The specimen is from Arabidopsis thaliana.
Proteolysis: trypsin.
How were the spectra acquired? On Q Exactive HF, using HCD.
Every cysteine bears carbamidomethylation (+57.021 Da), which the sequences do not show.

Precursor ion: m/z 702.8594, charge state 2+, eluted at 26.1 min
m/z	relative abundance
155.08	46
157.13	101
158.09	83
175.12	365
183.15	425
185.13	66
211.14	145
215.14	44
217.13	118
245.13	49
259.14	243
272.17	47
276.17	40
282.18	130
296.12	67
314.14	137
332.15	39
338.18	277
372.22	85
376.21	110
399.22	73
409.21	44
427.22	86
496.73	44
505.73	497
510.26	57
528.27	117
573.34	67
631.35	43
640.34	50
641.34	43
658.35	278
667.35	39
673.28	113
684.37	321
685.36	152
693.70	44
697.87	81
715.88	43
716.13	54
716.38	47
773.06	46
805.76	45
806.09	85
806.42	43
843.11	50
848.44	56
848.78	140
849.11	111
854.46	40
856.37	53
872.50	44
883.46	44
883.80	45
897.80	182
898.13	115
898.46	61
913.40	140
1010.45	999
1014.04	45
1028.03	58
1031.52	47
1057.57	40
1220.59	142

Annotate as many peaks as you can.
- 175.12: y1 +R
- 338.18: y2 +Y
- 856.37: y7
- 913.40: y8 +G
- 1010.45: y9 +P
- 505.73: y9++
- 1220.59: y11 +PI
- 185.13: b2 +AI
- 282.18: b3 +P
- 158.09: y1-NH3
- 496.73: y9-H2O++
- 157.13: a2

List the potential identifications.
AIPIPGSTNTDYR
Confidence in the match: 99%

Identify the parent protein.
Amine oxidase (T4C9.130, Q9STI2), residues 285 to 297; number of other genes with the same peptide: 6.

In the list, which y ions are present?
y1, y2, y7, y8, y9 and y11.

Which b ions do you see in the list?
b2 and b3.

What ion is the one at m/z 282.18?
m/z 282.18 is labelled b3, which refers to the first 3 residues (AIP), charge 1+.